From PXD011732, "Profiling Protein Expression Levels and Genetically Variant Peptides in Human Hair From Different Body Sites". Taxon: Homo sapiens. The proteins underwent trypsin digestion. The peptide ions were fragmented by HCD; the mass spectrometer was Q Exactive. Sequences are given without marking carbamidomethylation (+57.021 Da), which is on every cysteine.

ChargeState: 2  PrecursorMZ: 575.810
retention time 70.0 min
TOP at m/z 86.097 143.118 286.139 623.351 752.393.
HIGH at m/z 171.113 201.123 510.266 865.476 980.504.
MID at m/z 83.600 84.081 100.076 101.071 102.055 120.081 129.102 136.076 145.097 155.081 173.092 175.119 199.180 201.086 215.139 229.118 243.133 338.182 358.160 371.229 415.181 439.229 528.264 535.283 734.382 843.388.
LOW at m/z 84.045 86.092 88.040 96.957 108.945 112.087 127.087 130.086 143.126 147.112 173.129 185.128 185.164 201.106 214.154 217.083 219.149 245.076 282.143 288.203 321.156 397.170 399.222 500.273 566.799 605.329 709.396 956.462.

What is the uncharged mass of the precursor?
Result 1149.605 Da; calc: (m/z − 1.00728) × 2.

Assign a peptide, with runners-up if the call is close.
{"GLDIEIATYR": "99%"}

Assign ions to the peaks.
y_6 752.393 | L/I immonium 86.097 | a_2 143.118 | b_3 286.139 | y_5 623.351 | b_2 171.113 | y_8 980.504 | y_4 510.266 | int(LD-CO) 201.123 | y_7 865.476 | y_1 175.119 | y_3 439.229 | int(AT) 173.092 | int(AT-CO) 145.097 | int(LD) 229.118 | int(IE) 243.133 | a_4 371.229 | E immonium 102.055 | y_6-H2O 734.382 | int(AT-H2O) 155.081 | Y immonium 136.076 | int(DIE) 358.160 | int(IE-CO) 215.139 | y_2 338.182 | b_5 528.264 | b_4 399.222 | y_2-NH3 321.156 | E-H2O immonium 84.045 | precursor-H2O 2+ 566.799 | a_5 500.273 | D immonium 88.040 | R-NH3 immonium 112.087 | int(IA) 185.128

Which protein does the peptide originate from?
Keratin, type II cuticular Hb2 (KRT82, Q9NSB4), residues 412 to 421 (other genes whose proteins hold it: 5).